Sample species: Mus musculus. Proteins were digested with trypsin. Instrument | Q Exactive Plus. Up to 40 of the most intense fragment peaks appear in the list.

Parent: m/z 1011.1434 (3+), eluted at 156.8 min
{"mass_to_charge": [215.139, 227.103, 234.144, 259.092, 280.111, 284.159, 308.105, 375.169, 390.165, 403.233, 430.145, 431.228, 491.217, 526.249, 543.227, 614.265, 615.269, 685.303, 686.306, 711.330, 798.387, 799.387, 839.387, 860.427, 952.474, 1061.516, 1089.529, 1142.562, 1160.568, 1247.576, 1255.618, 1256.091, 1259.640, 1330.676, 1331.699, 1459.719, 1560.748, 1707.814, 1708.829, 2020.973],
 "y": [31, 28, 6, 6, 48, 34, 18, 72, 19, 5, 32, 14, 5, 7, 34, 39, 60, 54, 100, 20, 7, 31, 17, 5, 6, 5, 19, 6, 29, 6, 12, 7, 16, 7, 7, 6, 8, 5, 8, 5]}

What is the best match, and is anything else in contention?
TIC(+57.02)FPEYTGPSAFTEAVAHIQGQYESK
Confidence: very strong, 99%
Alternative assignments: none in contention

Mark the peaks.
375.169 is b3 | 215.139 is b2 | 1160.568 is y10 | 711.330 is y6 | 390.165 is int PEY | 1089.529 is y9 | 839.387 is y7 | 1259.640 is y11 | 1560.748 is y14 | 1708.829 is y15 isotope | 526.249 is y4 | 1330.676 is y12 | 952.474 is y8 | 1459.719 is y13 | 1142.562 is y21++ | 234.144 is y2 | 1707.814 is y15

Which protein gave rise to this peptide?
Isoform Alpha-2 of Guanine nucleotide-binding protein G(o) subunit alpha (Gnao1, P18872-2), residues 285 to 311.

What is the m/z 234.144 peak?
The ion at m/z 234.144 is y2, corresponding to the last 2 residues (SK), charge 1+.